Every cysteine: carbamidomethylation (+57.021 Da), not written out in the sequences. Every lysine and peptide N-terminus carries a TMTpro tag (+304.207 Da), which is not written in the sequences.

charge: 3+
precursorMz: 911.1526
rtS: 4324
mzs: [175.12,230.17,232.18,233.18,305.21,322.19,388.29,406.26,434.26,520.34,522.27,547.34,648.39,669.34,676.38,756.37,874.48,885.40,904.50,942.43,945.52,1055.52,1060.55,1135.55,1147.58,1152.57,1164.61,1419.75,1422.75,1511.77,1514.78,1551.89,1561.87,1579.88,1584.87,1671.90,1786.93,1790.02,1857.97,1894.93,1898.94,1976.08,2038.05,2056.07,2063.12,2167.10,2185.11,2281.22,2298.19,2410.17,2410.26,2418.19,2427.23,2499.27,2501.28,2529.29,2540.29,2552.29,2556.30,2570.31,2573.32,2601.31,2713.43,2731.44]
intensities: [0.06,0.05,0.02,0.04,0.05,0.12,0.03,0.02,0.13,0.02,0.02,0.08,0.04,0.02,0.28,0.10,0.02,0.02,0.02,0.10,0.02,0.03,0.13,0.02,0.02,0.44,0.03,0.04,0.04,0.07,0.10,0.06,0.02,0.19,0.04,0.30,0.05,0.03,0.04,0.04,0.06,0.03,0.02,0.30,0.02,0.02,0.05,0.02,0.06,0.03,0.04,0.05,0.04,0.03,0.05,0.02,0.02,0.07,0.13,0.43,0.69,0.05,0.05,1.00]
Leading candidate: ELEPTADSKPLGESFAEFR
Confidence: high
Mods: only the fixed ones; Monoisotopic mass: 2730.4362 Da; Error: -0.1 ppm; Share of listed intensity explained: 65%; Backbone bonds with an ion: 17 of 18; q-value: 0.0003; From protein: Synergin gamma (Synrg, Q9JKC9); Observed mass: 2730.436 Da
Identified fragments:
* 175.12 = y1
* 322.19 = y2
* 522.27 = y4
* 669.34 = y5
* 756.37 = y6
* 885.40 = y7
* 942.43 = y8
* 1055.52 = y9
* 1152.57 = y10
* 1584.87 = y11
* 1671.90 = y12
* 1786.93 = y13
* 1857.97 = y14
* 2056.07 = y16
* 2185.11 = y17
* 2298.19 = y18
* 434.26 = b1
* 547.34 = b2
* 676.38 = b3
* 874.48 = b5
* 945.52 = b6
* 1060.55 = b7
* 1147.58 = b8
* 1579.88 = b9
* 1790.02 = b11
* 1976.08 = b13
* 2063.12 = b14
* 2281.22 = b16
* 2410.26 = b17
* 1135.55 = y10-NH3
* 2038.05 = y16-H2O
* 2167.10 = y17-H2O
* 1561.87 = b9-H2O
* 2540.29 = b18-NH3
* 406.26 = a1
* 648.39 = a3
* 1551.89 = a9
* 2731.44 = precursor
* 520.34 = internal SK
* 904.50 = internal PTADSK
* 305.21 = tag ion

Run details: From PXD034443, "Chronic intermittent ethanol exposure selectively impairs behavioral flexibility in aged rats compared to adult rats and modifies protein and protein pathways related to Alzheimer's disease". The analysed material came from Rattus norvegicus. Digestion of the proteins employed trypsin. Analysis was carried out on Q Exactive HF.